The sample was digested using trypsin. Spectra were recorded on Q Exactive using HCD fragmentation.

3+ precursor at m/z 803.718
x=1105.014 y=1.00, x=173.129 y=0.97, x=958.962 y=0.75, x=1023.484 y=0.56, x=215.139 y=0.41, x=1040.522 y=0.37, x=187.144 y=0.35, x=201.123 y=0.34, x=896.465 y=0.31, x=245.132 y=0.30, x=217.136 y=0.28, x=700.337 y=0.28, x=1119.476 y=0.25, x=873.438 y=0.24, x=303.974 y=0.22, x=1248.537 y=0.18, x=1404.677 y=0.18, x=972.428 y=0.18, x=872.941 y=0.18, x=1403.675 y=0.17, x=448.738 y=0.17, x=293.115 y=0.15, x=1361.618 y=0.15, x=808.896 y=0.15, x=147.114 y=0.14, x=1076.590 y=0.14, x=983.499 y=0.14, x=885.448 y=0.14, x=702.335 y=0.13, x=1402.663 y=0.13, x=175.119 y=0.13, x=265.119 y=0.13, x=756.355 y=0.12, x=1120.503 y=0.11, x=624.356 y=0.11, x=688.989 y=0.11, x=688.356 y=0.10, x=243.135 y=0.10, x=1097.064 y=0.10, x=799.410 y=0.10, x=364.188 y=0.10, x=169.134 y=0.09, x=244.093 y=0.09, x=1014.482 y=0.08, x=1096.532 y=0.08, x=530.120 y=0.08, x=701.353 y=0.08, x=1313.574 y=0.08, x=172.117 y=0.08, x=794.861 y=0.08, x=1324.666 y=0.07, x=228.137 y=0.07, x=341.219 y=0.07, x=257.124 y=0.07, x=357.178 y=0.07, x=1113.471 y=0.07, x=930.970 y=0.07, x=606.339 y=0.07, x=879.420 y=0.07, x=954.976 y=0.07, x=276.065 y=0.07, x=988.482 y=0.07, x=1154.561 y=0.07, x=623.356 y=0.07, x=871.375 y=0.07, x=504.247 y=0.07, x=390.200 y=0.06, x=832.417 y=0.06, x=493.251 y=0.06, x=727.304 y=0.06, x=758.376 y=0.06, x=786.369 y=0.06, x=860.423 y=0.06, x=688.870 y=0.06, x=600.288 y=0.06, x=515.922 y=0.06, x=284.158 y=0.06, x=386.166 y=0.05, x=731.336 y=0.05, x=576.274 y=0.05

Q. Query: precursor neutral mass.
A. 2408.132 Da [(m/z − 1.00728) × 3].

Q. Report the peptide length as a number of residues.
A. Residue count: 20.

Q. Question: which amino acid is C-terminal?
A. That is arginine (R).

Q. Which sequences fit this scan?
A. SIYEGDESFRELSPVSFQYR (0.99)

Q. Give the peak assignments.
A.
y18^2: 1105.014
a2: 173.129
y16^2: 958.962
y17^2: 1023.484
int(EL-CO): 215.139
b2: 201.123
y7: 896.465
y5: 700.337
y14^2+i: 873.438
y14^2: 872.941
y7^2: 448.738
int(YE): 293.115
y8: 983.499
y1: 175.119
int(YE-CO): 265.119
int(EL): 243.135
y6: 799.410
b3: 364.188
y17-H2O^2: 1014.482
b11: 1313.574